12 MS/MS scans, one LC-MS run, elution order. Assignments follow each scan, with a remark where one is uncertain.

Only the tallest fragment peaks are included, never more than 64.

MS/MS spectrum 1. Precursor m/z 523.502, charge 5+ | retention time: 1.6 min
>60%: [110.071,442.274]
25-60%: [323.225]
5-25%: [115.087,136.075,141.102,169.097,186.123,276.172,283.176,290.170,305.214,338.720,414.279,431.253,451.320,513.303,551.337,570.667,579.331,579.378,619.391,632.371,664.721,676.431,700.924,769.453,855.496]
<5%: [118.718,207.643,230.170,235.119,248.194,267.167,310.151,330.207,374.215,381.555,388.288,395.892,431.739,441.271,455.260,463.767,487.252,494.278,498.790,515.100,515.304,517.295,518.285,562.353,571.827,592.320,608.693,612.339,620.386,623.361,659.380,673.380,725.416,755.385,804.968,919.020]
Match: no reliable match

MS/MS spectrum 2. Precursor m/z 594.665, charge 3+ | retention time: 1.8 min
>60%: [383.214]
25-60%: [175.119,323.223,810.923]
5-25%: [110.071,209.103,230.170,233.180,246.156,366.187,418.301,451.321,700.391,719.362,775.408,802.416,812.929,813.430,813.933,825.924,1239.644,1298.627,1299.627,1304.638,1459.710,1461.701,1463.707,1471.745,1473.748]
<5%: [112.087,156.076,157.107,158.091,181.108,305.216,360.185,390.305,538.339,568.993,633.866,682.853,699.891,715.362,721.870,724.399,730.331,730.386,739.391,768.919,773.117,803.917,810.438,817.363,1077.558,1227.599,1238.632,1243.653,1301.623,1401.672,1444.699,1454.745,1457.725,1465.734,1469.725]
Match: unidentified

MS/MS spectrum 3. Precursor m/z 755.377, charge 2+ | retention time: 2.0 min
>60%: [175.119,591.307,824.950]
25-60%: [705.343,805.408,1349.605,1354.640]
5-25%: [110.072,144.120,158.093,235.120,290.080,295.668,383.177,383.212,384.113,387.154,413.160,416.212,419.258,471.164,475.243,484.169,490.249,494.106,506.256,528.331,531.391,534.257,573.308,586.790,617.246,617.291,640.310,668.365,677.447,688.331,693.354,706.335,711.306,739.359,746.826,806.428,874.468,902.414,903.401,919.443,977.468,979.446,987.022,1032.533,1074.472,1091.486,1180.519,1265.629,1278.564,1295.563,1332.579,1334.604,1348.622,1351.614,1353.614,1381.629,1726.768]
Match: unknown

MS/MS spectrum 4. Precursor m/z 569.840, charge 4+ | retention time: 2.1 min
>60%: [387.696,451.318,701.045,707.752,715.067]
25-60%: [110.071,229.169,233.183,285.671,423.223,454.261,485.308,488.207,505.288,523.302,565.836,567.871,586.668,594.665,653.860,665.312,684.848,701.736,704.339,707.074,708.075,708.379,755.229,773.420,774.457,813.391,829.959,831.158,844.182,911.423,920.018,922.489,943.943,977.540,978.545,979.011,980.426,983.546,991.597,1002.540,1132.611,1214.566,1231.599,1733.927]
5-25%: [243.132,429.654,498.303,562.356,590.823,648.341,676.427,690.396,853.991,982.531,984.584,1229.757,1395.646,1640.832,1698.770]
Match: not identified

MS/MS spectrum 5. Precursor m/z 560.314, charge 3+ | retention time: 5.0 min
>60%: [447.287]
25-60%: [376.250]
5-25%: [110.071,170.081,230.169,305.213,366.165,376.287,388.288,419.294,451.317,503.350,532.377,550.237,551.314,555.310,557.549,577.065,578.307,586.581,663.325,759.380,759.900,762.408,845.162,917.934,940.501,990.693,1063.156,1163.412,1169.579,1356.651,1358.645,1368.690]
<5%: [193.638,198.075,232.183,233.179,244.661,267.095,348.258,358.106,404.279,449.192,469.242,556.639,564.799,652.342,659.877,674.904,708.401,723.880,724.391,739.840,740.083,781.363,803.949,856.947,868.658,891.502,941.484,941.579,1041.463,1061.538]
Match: no reliable match

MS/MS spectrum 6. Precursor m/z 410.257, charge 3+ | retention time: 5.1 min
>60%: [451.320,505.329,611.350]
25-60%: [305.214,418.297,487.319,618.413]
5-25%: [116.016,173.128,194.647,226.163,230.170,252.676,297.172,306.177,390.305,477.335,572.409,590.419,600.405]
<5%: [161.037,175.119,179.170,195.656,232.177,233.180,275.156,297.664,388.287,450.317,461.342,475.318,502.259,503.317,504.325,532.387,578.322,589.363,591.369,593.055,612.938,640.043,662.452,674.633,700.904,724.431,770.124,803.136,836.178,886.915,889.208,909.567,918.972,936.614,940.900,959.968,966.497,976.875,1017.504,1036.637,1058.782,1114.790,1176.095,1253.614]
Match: none found

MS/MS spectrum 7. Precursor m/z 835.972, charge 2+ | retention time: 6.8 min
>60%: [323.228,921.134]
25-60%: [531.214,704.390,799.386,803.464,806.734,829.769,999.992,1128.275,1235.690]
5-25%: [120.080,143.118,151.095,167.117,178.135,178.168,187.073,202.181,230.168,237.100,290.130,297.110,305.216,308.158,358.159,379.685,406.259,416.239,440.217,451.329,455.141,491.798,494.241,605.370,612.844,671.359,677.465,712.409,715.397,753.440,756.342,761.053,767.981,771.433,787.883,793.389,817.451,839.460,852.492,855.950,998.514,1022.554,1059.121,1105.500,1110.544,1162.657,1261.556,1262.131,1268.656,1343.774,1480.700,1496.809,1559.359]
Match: no confident match

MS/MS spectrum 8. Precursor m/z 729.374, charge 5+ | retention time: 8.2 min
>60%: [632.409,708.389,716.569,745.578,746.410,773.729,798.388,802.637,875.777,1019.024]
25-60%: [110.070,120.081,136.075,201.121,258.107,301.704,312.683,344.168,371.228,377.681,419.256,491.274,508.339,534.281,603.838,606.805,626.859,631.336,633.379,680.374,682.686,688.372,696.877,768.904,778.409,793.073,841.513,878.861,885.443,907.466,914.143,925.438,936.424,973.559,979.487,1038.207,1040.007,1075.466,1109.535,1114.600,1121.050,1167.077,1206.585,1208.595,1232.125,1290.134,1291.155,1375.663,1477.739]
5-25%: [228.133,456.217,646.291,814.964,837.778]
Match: unassigned

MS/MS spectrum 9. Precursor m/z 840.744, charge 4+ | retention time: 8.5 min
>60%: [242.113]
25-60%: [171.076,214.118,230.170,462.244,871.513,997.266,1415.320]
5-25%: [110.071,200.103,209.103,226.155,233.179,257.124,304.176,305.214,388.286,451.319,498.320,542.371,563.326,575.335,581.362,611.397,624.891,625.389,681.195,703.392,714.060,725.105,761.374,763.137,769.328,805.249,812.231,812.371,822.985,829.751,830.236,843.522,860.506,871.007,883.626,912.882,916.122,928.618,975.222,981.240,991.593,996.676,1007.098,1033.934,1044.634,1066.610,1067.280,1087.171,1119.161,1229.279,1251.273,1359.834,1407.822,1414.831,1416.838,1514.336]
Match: unknown

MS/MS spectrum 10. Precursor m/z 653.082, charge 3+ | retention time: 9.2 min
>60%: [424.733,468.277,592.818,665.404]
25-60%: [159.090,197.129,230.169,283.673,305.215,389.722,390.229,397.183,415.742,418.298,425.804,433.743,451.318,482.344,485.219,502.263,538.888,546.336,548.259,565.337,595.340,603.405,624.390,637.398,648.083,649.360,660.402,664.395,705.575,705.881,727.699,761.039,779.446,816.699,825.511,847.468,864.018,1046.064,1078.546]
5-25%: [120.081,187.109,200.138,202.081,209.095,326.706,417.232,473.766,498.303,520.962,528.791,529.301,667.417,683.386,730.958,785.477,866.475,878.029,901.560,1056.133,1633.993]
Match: (tmtpro)-K(tmtpro)ILIEDWK(tmtpro), probability 80%
Fragment annotation:
159.090  imm W
305.215  whole tag
425.804  b2++
451.318  y1
482.344  b3++
538.888  b4++
603.405  b5++
637.398  y2

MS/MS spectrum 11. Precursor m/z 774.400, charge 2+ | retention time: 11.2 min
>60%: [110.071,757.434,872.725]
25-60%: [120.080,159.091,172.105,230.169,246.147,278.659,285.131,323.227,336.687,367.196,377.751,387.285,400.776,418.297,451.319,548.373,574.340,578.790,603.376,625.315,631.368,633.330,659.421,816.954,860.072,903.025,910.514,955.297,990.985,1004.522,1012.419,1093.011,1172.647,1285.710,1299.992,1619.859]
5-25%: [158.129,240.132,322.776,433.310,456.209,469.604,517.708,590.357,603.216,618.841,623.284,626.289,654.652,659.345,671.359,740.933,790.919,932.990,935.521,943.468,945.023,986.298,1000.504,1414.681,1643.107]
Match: none found

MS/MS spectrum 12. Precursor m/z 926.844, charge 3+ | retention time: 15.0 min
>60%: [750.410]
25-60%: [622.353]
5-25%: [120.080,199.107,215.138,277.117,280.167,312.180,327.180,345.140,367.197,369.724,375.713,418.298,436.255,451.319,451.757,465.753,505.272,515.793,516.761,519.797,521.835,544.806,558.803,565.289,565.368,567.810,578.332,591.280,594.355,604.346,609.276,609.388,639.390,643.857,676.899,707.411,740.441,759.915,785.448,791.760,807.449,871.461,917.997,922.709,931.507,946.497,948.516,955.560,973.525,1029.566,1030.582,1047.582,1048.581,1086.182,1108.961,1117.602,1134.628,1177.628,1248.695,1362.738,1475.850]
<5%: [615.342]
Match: no confident match

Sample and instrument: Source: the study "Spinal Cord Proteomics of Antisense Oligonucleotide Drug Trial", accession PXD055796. The sample was taken from Homo sapiens. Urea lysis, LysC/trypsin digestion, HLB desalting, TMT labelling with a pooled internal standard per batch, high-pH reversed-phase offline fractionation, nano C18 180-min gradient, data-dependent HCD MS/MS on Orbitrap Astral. Conditions of this sample: run type: fraction series; material: spinal cord tissue; extract: high-pH reversed-phase peptide fraction; fraction: 25. Digested with trypsin. The instrument was Orbitrap Astral, and the fragmentation method was HCD.